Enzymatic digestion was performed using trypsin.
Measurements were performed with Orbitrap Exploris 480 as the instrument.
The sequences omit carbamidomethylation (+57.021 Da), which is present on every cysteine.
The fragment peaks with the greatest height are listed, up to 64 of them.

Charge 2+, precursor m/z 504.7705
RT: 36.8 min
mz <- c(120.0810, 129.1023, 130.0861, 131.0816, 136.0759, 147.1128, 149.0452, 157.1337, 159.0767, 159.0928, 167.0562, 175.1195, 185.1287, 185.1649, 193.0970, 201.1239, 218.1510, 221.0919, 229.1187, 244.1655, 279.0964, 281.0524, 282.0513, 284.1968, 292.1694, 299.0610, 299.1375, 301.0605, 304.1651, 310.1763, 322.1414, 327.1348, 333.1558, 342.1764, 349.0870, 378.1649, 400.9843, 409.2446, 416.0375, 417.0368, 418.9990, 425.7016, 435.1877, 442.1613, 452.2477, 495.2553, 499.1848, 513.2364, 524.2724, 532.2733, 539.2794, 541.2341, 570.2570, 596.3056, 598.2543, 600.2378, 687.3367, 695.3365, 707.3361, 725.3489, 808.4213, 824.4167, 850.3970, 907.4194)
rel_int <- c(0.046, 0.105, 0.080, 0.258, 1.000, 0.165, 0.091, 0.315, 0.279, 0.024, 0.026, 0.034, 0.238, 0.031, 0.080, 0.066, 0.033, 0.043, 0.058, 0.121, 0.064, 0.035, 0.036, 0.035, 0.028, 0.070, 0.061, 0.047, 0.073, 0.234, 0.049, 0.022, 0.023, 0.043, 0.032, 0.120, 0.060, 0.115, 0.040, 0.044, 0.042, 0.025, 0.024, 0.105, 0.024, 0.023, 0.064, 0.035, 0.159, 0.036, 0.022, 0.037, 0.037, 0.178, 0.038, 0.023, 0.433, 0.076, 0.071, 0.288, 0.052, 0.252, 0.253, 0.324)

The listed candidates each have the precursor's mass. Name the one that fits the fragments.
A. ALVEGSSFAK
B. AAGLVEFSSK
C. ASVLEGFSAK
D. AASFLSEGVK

Select A (ALVEGSSFAK).

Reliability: 99%
Fragment assignments: y1 = 147.11; y2 = 218.15; y4 = 452.25; y5 = 539.28; y6 = 596.31; y7 = 725.35; y8 = 824.42; b2 = 185.13; b3 = 284.20; y1-H2O = 129.10; y1-NH3 = 130.09; y2-NH3 = 201.12; y7-H2O = 707.34; a2 = 157.13; Imm-F = 120.08
Apparently also in the isolation window: TGYYDVYK, charge 2, m/z 504.74; its peaks: b2 = 159.08; y2 = 310.18; b3 = 322.14; y3 = 409.24; y4 = 524.27; y5 = 687.34; y6 = 850.40; y7 = 907.42